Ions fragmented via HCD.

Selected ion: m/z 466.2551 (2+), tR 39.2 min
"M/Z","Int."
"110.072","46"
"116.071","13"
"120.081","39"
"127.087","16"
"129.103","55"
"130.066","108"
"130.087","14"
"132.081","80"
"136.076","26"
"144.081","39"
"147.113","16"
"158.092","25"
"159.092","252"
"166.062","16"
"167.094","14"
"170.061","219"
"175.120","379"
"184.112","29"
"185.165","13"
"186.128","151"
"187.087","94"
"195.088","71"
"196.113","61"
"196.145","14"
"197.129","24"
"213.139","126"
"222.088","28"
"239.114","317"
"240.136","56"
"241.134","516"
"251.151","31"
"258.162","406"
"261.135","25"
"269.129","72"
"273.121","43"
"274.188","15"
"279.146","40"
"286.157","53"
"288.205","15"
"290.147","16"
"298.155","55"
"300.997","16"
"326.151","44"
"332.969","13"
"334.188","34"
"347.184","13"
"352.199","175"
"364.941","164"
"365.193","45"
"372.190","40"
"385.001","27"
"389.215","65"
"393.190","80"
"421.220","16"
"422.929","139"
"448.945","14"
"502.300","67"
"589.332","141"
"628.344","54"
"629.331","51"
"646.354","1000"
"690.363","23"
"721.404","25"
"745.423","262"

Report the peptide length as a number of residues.
8 residues long.

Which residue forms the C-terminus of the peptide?
Arginine, R.

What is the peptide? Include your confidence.
WVGSLVDR
Estimated confidence: 99%

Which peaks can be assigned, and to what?
175.120 -> y1, 290.147 -> y2, 389.215 -> y3, 502.300 -> y4, 589.332 -> y5, 646.354 -> y6, 745.423 -> y7, 286.157 -> b2, 158.092 -> y1-NH3, 273.121 -> y2-NH3, 372.190 -> y3-NH3, 628.344 -> y6-H2O, 629.331 -> y6-NH3, 258.162 -> a2, 159.092 -> imm(W)